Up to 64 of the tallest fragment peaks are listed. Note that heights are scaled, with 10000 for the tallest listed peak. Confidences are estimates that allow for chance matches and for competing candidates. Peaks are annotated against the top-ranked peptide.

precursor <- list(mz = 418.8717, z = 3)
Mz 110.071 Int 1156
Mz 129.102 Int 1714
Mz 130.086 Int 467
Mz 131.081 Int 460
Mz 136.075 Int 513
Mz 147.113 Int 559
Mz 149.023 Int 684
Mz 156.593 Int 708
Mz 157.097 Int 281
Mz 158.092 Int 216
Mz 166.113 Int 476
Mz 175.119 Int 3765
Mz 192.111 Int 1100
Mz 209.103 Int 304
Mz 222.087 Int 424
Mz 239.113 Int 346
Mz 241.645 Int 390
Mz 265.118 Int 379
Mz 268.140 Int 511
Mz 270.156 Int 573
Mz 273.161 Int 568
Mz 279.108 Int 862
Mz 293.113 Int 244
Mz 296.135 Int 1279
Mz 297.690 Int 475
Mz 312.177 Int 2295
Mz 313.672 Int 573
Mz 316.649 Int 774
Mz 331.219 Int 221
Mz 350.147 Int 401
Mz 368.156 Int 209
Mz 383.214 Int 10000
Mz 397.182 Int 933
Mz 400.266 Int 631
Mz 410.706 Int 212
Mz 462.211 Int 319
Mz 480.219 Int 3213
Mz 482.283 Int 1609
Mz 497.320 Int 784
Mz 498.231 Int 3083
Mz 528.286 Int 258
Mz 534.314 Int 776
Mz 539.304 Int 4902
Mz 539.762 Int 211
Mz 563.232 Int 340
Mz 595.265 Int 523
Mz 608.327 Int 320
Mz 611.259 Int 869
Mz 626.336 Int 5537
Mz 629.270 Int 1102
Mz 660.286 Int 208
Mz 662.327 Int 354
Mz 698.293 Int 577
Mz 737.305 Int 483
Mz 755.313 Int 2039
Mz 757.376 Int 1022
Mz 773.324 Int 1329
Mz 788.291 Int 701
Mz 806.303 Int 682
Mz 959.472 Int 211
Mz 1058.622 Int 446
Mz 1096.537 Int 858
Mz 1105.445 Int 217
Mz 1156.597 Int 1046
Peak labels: 383.214 (y_3+); 626.336 (y_6+); 539.304 (y_5+); 175.119 (y_1+); 480.219 (b_4-H2O+); 498.231 (b_4+); 312.177 (y_2+); 755.313 (b_7-H2O+); 129.102 (int(GV-CO)); 482.283 (y_4+); 773.324 (b_7+); 296.135 (b_2+); 110.071 (Imm-H); 629.270 (b_5+); 192.111 (y_3++); 757.376 (y_7+); 397.182 (b_3+); 611.259 (b_5-H2O+); 1096.537 (y_10+); 156.593 (y_2++); 698.293 (b_6-H2O+); 270.156 (y_5++); 313.672 (y_6++); 268.140 (a_2+); 131.081 (a_1+); 241.645 (y_4++); 239.113 (int(HT)); 608.327 (y_6-H2O+); 209.103 (int(AH)); 157.097 (int(GV)); 158.092 (y_1-NH3+); 539.762 (y_10-H2O++); 959.472 (y_9+)
Proposed sequence: [Carbamidomethyl]-THTTMSGVAHR - fairly high
Molecular formula: C50H83N19O17S; Calculated mass: 1253.5935 Da; Precursor mass error: -0.2 ppm; Explained intensity: 78%; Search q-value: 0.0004; Source protein: Propionyl-CoA carboxylase beta chain, mitochondrial (PCCB, P05166); Location: 249-259; Organism: Homo sapiens

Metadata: organism=Homo sapiens. Conditions of this sample: strain: Jurkat T cells with Raji B cells; material: cell lysate; extract: Strep-Tactin affinity purification of PD-1 complexes. Peptides were produced with trypsin as the protease. The mass spectrometer was Orbitrap Fusion Lumos. Note that fragments of known charge are reported as if singly charged.